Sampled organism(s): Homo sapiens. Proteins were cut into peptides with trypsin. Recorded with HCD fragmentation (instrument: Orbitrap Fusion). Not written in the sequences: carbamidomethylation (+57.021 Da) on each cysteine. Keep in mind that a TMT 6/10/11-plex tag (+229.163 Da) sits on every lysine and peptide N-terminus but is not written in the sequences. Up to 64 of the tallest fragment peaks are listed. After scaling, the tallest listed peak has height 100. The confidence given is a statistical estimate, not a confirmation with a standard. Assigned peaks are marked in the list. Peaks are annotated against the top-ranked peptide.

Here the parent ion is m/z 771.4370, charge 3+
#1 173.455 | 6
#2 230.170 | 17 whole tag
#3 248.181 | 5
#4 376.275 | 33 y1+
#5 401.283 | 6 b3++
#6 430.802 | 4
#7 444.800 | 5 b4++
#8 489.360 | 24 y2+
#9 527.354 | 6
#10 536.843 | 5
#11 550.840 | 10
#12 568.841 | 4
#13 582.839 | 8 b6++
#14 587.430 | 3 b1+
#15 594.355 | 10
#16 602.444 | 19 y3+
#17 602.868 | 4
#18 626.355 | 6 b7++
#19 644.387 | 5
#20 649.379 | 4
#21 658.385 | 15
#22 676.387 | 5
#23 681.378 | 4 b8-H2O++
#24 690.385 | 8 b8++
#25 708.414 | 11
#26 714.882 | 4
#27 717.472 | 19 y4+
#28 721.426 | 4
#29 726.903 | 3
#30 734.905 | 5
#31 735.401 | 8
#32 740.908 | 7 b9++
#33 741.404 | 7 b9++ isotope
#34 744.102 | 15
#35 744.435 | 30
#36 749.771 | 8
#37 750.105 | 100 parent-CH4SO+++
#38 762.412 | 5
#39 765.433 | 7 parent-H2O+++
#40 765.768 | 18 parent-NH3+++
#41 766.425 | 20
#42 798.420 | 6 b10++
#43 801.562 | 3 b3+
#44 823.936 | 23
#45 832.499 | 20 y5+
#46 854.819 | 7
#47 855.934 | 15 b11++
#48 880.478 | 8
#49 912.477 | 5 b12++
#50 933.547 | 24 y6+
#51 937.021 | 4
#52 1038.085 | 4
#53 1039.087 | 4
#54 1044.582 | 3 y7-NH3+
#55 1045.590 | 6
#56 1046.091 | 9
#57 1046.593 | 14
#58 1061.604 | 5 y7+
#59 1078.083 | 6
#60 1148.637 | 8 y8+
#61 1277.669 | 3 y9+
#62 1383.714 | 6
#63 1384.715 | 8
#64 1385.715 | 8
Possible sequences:
1) KLTSM(+15.99)ESQTDDLIK [0.99]
Calculated mass: 2311.2913 Da
Mass error: -0.9 ppm
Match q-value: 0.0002
From protein: Dynein axonemal intermediate chain 1 (DNAI1, Q9UI46)